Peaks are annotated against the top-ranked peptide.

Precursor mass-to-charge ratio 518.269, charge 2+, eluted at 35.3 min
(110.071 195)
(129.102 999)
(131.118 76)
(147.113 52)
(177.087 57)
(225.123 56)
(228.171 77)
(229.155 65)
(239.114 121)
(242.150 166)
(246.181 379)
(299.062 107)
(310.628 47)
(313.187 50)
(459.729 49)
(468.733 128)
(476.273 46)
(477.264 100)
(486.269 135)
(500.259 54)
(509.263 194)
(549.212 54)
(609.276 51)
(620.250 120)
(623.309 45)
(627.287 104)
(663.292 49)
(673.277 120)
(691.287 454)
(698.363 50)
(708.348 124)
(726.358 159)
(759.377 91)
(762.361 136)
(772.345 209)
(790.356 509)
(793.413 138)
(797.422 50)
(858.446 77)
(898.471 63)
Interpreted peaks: y2 +KV (246.181); y7 (797.422); y8 +T (898.471); b2 +HT (239.114); b4 +M[Oxidation]Y (549.212); b5 +A (620.250); b5++ (310.628); b6 +A (691.287); b7 +V (790.356); b8++ +K (459.729); y2-H2O (228.171); y2-NH3 (229.155); b6-CH4SO (627.287); b6-H2O (673.277); b7-CH4SO (726.358); b7-H2O (772.345); a6 (663.292); a7 (762.361); prec-CH4SO++ (486.269); prec-H2O++ (509.263); internal AAV (242.150); imm H (110.071)
Candidates, best first: {"HTM[Oxidation]YAAVKV": "99%"}
Mods: oxidation on M3
Explained intensity: 60%
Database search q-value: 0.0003
Protein: WD repeat- and FYVE domain-containing protein 4 (WDFY4, Q6ZS81)
Residues: 1389-1397
Precursor neutral mass: 1034.523 Da

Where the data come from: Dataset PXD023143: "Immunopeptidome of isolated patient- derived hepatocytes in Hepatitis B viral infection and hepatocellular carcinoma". The sample was obtained from Homo sapiens. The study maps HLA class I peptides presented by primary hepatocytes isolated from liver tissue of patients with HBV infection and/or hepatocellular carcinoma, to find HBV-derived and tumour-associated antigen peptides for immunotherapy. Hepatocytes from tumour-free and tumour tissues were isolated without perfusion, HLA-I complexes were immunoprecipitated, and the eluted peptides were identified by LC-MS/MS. Keep in mind that nobody digested this sample with a protease before measuring it. For these measurements the instrument was Orbitrap Fusion Lumos and fragmentation was done by HCD.